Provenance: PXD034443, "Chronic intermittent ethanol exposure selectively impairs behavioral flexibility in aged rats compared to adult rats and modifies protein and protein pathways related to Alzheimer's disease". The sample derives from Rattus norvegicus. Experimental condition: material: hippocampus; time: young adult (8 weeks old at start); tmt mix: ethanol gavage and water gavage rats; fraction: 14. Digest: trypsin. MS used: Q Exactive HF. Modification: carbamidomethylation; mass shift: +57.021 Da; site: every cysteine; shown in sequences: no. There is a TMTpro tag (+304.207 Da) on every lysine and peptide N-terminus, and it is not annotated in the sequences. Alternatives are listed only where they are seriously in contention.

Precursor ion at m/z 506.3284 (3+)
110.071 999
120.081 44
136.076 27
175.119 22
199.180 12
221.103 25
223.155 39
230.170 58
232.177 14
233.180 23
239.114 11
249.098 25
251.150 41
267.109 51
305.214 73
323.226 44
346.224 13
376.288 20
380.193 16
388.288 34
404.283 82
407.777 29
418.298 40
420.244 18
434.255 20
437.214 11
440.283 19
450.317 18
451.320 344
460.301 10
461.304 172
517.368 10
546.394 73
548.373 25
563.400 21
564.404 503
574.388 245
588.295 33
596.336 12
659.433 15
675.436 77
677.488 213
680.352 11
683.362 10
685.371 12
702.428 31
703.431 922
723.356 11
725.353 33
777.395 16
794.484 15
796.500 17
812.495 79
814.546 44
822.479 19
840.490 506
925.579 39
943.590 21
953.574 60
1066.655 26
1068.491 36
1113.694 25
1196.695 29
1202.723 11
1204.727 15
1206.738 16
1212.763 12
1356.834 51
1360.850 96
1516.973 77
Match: VGIEHLLK, confident, 99%
PTMs: only the fixed ones
Elemental formula: C58[13C]14H123N13[15N]4O17
Monoisotopic mass: 1515.9634 Da
Precursor mass error: -0.0 ppm
Matched intensity: 83%
Cleavages seen: 7 of 7
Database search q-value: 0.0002
Neutral mass: 1515.963 Da
Order taken from the database: none
Ion assignments:
110.071 imm. H
223.155 int(HL-CO)
239.114 int(EH-CO)
249.098 int(EH-H2O)
251.150 int(HL)
267.109 int(EH)
305.214 intact tag
376.288 a1
380.193 int(IEH)
404.283 b1
407.777 y4++
437.214 int(GIEH)
451.320 y1
461.304 b2
546.394 a3
564.404 y2
574.388 b3
675.436 a4
677.488 y3
703.431 b4
812.495 a5
814.546 y4
822.479 b5-H2O
840.490 b5
925.579 y5-H2O
943.590 y5
953.574 b6
1066.655 b7
1113.694 y7
1516.973 precursor